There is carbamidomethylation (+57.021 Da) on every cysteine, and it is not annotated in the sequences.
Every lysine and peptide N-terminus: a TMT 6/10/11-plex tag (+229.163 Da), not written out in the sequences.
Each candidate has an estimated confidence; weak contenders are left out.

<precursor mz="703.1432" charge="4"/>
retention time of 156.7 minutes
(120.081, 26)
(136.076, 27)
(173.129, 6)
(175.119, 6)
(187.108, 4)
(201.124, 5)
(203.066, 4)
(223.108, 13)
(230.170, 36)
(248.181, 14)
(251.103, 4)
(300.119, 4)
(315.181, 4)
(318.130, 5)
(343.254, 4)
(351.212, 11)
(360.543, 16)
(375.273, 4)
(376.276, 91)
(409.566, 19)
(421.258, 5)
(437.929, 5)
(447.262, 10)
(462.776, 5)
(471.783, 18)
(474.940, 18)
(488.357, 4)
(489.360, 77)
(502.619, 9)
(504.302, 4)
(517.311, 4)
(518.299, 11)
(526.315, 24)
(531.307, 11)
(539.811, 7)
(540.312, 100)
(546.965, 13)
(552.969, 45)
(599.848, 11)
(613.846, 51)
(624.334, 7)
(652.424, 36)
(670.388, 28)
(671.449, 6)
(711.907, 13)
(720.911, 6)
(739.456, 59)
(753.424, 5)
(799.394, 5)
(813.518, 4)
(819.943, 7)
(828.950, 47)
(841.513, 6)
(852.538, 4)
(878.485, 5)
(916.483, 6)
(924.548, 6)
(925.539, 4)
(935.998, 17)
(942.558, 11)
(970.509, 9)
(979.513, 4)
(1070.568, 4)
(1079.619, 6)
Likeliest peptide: GRGELVTHFLTTDVDSLSYLK, probability 0.99
Chemical formula: C121[13C]8H207N29[15N]2O38; Calculated monoisotopic mass: 2808.5427 Da; Precursor mass error: +0.3 ppm; Intensity explained: 83%; Bond coverage: 15 of 20; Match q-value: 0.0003; Source protein: Transport and Golgi organization protein 2 homolog (TANGO2, Q6ICL3); Residues: 87-107; Organism: Homo sapiens; Residues the ladder does not order: G1-E4, L5-V6, T12-D13
Peak assignments: imm F = 120.081 | imm Y = 136.076 | internal VT-CO = 173.129 | internal VT = 201.124 | internal DS = 203.066 | internal SY-CO = 223.108 | whole tag = 230.170 | internal SY = 251.103 | internal TTD-H2O = 300.119 | b4²⁺ = 315.181 | internal TTD = 318.130 | b8³⁺ = 360.543 | y1 = 376.276 | b9³⁺ = 409.566 | b6²⁺ = 421.258 | b10³⁺ = 447.262 | b7-H2O²⁺ = 462.776 | b7²⁺ = 471.783 | y2 = 489.360 | b8-H2O²⁺ = 531.307 | b8²⁺ = 540.312 | b13³⁺ = 552.969 | b9²⁺ = 613.846 | b15³⁺ = 624.334 | y3 = 652.424 | b10²⁺ = 670.388 | b11-H2O²⁺ = 711.907 | b11²⁺ = 720.911 | y4 = 739.456 | a6 = 813.518 | b13-H2O²⁺ = 819.943 | b13²⁺ = 828.950 | b6 = 841.513 | y5 = 852.538 | b14²⁺ = 878.485 | b7-H2O = 924.548 | b7-NH3 = 925.539 | b15²⁺ = 935.998 | b7 = 942.558 | b16-H2O²⁺ = 970.509 | b16²⁺ = 979.513 | b18-H2O²⁺ = 1070.568 | b8 = 1079.619

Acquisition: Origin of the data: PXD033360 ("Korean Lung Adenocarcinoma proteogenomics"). Taxonomy: Homo sapiens. Recorded for this sample: material: lung tissue; clinical group: never-smoker lung adenocarcinoma without EGFR or ALK alteration; extract: tryptic peptides, high-pH reversed-phase fraction, global proteome; fraction: 6. The proteins underwent trypsin digestion. Mass spectrometer: Q Exactive. Fragmentation method: HCD.